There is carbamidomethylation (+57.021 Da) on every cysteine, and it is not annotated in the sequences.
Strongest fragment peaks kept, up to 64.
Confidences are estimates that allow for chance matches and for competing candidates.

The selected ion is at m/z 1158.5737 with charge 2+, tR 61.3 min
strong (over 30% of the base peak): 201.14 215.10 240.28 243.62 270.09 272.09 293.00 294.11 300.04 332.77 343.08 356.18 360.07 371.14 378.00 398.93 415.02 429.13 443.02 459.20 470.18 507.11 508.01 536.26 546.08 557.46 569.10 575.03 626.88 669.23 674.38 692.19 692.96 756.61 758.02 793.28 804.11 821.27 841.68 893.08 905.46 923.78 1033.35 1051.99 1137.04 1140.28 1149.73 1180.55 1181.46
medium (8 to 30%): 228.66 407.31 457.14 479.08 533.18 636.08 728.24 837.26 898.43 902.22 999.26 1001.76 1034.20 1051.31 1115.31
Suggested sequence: DVYEKGESLDFPDSVVELFK (prob. 0.99)
Molecular formula: C106H158N22O36
Monoisotopic mass: 2315.1209 Da
Bonds covered: 10 of 19
From protein: Pyruvate carboxylase (pyc, Q9KWU4)
Protein positions: 898-917
Observed mass: 2315.133 Da
Fragment annotation: y2 = 294.11, y3 = 407.31, y4 = 536.26, y9 = 1033.35, y10 = 1180.55, y16^2 = 905.46, y18^2 = 1051.31, b2 = 215.10, b3 = 378.00, b4 = 507.11, b6 = 692.19, b7 = 821.27, b3-18 = 360.07, a4 = 479.08, p-18^2 = 1149.73, y9 iso1 = 1034.20, y10 iso1 = 1181.46

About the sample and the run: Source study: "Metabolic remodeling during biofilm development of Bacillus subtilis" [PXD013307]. The sample was obtained from Bacillus subtilis subsp. subtilis NCIB 3610 = ATCC 6051 = DSM 10. Sample details: strain: NCIB 3610; material: pellicle biofilm cells; time: 28 h. Digestion enzyme: trypsin. Fragment ions were generated by HCD. Fragment m/z values are accurate only to about 0.5.